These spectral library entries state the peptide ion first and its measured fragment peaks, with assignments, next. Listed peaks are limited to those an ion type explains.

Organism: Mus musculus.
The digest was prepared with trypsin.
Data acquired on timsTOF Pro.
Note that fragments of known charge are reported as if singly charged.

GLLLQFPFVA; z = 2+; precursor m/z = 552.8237
1. 284.195 31 (b3)
2. 318.180 13 (y3-H2O)
3. 344.197 44 (internal PFV)
4. 389.220 20 (internal LQF)
5. 392.196 34 (internal FPF)
6. 397.281 45 (b4)
7. 433.245 51 (y4)
8. 491.263 34 (internal FPFV)
9. 497.343 18 (a5)
10. 502.299 23 (internal LLQF)
11. 525.339 23 (b5)
12. 580.312 58 (y5)
13. 644.413 25 (a6)
14. 672.407 100 (b6)
15. 769.457 56 (b7)
16. 916.529 32 (b8)
17. 1015.596 1 (b9)
Estimated probability: 99%

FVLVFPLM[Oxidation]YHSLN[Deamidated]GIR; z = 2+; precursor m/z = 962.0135
1. 247.145 5 (b2)
2. 345.224 7 (y3)
3. 360.227 23 (b3)
4. 431.301 6 (a4)
5. 459.296 12 (b4)
6. 460.252 1 (y4)
7. 573.339 2 (y5)
8. 578.373 4 (a5)
9. 606.361 8 (b5)
10. 797.422 6 (y7)
11. 838.943 9 (y14^2)
12. 1043.526 1 (y9-CH4SO)
13. 1107.512 2 (y9)
14. 1253.667 3 (y11-CH4SO)
15. 1317.657 35 (y11)
16. 1464.731 22 (y12)
17. 1563.799 7 (y13)
18. 1923.019 100 (precursor)
Estimated probability: 99%

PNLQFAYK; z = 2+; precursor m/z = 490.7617
1. 212.102 4 (b2)
2. 242.150 1 (internal LQ)
3. 310.175 9 (y2)
4. 325.183 11 (b3)
5. 347.167 6 (internal QFA)
6. 356.195 5 (internal NLQ)
7. 381.213 20 (y3)
8. 436.218 14 (b4-NH3)
9. 453.243 26 (b4)
10. 482.247 8 (precursor-NH3^2)
11. 503.262 9 (internal NLQF)
12. 528.279 40 (y4)
13. 572.321 9 (a5)
14. 600.317 16 (b5)
15. 639.314 20 (y5-NH3)
16. 656.343 25 (y5)
17. 769.421 56 (y6)
18. 817.387 5 (b7-NH3)
19. 866.435 13 (y7-NH3)
20. 883.465 100 (y7)
Estimated probability: 99%